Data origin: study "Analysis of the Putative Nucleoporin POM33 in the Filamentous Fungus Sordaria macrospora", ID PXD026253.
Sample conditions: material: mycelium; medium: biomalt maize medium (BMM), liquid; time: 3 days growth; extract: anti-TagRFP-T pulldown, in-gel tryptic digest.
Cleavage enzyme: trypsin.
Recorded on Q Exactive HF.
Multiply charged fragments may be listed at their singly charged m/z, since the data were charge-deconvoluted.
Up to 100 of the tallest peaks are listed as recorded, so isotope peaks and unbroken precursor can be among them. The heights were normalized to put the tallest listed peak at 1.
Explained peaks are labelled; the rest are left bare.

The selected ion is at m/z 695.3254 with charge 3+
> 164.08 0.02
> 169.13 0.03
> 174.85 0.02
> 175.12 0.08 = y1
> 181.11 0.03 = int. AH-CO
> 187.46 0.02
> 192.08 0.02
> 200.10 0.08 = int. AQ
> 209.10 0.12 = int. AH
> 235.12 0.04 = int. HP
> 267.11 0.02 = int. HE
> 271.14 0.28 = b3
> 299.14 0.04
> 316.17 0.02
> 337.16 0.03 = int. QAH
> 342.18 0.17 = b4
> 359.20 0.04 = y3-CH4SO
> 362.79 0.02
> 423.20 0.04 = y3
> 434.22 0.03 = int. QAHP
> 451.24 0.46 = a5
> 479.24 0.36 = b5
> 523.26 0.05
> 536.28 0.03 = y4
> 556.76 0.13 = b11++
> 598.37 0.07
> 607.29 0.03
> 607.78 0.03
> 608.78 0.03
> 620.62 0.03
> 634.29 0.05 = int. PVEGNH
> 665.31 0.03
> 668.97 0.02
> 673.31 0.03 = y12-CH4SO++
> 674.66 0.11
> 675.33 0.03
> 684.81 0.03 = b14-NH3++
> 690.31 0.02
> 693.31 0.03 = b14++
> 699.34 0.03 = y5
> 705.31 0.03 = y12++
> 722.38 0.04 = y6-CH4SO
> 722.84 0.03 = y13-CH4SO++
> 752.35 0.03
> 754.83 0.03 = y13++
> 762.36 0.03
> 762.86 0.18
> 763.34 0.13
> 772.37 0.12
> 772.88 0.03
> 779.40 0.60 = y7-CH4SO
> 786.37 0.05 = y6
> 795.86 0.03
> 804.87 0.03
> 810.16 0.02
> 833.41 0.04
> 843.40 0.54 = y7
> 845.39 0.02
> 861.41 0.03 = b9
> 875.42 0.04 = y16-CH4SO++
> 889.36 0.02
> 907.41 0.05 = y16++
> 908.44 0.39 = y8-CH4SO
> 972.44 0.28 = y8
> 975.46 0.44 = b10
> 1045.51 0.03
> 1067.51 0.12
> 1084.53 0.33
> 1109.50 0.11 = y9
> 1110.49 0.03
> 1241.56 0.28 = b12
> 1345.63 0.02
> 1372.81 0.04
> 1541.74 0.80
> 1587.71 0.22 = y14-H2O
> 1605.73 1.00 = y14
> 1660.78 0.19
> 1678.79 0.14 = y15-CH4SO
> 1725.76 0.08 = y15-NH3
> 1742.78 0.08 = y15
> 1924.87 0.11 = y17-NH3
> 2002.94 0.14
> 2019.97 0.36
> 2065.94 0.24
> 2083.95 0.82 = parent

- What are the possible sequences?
  AAQAHPVEGNHEGSYLTM(ox)R (prob. 0.99)